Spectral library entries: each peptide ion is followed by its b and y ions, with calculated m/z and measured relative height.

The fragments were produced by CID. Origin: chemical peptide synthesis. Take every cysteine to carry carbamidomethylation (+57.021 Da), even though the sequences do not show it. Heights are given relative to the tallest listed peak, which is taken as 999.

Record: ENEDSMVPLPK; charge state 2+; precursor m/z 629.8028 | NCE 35
244.093; 240 (b2)
357.250; 30 (y3)
373.135; 40 (b3)
386.225; 20 (y7++)
454.302; 999 (y4)
488.162; 30 (b4)
508.260; 30 (y9++)
553.371; 340 (y5)
565.282; 50 (y10++)
575.194; 50 (b5)
684.411; 130 (y6)
706.235; 40 (b6)
771.443; 150 (y7)
805.303; 140 (b7)
886.470; 130 (y8)
902.356; 20 (b8)
1015.440; 190 (b9)
1112.493; 20 (b10)

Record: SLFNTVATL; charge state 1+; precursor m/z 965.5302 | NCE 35
348.192; 14 (b3)
462.235; 55 (b4)
504.303; 42 (y5)
563.282; 166 (b5)
618.346; 83 (y6)
662.351; 736 (b6)
733.388; 472 (b7)
765.414; 125 (y7)
834.436; 999 (b8)

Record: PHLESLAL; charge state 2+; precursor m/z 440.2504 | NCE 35
132.102; 150 (y1)
203.139; 250 (y2)
235.119; 40 (b2)
316.223; 30 (y3)
339.184; 40 (b6++)
348.203; 20 (b3)
374.703; 539 (b7++)
403.255; 70 (y4)
477.246; 120 (b4)
532.298; 40 (y5)
564.278; 40 (b5)
677.362; 460 (b6)
748.399; 999 (b7)

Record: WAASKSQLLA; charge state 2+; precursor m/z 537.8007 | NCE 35
203.139; 60 (y2)
258.124; 180 (b2)
316.223; 20 (y3)
329.161; 130 (b3)
330.208; 20 (y6++)
409.243; 20 (y8++)
416.193; 50 (b4)
436.735; 130 (b8++)
444.282; 20 (y4)
493.277; 999 (b9++)
531.314; 10 (y5)
544.288; 40 (b5)
631.320; 10 (b6)
659.409; 40 (y6)
746.441; 140 (y7)
759.378; 30 (b7)
817.478; 400 (y8)
872.462; 200 (b8)
888.515; 50 (y9)